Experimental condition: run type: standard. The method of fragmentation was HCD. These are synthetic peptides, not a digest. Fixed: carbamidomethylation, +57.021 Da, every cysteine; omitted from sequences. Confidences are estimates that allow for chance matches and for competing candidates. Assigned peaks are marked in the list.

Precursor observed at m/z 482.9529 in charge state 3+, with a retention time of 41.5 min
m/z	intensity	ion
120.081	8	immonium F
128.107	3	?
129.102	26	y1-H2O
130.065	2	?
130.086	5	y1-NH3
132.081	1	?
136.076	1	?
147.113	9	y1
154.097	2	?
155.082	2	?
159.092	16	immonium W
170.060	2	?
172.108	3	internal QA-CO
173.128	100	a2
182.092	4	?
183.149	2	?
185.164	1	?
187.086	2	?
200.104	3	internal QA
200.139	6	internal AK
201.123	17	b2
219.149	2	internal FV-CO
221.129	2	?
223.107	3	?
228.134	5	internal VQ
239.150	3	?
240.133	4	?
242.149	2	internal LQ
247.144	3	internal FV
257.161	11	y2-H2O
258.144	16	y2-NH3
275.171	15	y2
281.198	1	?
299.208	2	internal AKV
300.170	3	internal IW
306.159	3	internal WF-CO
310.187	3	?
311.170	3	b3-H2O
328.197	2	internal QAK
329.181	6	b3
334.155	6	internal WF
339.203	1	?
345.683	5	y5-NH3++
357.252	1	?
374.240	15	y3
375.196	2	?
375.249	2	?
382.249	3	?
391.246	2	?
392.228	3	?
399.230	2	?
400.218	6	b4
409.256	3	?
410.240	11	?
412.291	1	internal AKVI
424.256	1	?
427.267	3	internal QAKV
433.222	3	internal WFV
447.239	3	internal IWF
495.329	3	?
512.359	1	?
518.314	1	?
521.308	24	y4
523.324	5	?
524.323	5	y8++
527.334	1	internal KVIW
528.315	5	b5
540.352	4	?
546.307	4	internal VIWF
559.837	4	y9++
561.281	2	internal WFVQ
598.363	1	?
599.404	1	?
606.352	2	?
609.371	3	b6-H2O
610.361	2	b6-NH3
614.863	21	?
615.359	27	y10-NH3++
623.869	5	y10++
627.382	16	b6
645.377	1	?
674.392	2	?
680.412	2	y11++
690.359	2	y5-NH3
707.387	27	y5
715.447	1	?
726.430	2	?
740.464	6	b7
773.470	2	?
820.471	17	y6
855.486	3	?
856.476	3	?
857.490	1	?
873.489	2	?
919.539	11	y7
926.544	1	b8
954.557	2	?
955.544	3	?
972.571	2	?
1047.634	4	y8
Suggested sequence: SLQAKVIWFVQK - very strong, 99%
PTMs: none
Monoisotopic mass: 1445.8395 Da
Mass error: -1.8 ppm
Explained intensity: 78%